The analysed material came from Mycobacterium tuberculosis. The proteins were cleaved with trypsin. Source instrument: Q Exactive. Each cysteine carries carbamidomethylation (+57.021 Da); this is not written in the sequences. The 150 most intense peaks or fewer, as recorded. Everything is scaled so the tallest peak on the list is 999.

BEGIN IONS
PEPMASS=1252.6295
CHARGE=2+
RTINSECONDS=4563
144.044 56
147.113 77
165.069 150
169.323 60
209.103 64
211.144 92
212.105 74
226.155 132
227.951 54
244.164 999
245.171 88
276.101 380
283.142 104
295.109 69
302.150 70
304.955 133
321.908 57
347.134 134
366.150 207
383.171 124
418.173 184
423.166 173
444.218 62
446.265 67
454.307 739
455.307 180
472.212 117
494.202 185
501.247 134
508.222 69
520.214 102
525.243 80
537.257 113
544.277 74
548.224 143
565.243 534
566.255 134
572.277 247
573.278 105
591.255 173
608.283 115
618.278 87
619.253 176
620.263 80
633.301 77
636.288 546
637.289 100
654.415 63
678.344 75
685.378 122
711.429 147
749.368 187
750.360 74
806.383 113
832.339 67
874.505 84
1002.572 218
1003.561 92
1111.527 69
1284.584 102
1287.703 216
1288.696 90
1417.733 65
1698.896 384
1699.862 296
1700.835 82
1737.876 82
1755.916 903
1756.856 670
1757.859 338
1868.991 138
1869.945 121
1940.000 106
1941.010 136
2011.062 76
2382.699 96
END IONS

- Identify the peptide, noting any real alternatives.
  AFM[Oxidation]QAAIGPGQEGLDQYGSIPLPK
Chance of being right: 99%
Other contenders: none

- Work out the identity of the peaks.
  147.11 y1, 211.14 internal-IP, 212.11 internal-GPG, 226.16 y2-H2O, 244.16 y2, 245.17 y2 M+1, 276.10 internal-M[Oxidation]Q, 283.14 internal-PGQ, 295.11 internal-FM[Oxidation], 302.15 b3-CH4SO, 366.15 b3, 454.31 y4, 455.31 y4 M+1, 494.20 b4, 501.25 b5-CH4SO, 548.22 b5-NH3, 565.24 b5, 618.28 b6-H2O, 619.25 b6-NH3, 636.29 b6, 637.29 b6 M+1, 654.42 y6, 711.43 y7, 749.37 b7, 806.38 b8, 874.51 y8, 1002.57 y9, 1287.70 y12, 1288.70 y12 M+1, 1698.90 y16, 1737.88 y17-H2O, 1755.92 y17, 1868.99 y18, 1940.00 y19, 1941.01 y19 M+1, 2011.06 y20

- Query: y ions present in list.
  y1, y2, y4, y6, y7, y8, y9, y12, y16, y17, y18, y19 and y20.

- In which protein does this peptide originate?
  Phosphate-binding protein PstS 2 (pstS2, P9WGT9), residues 333 to 356.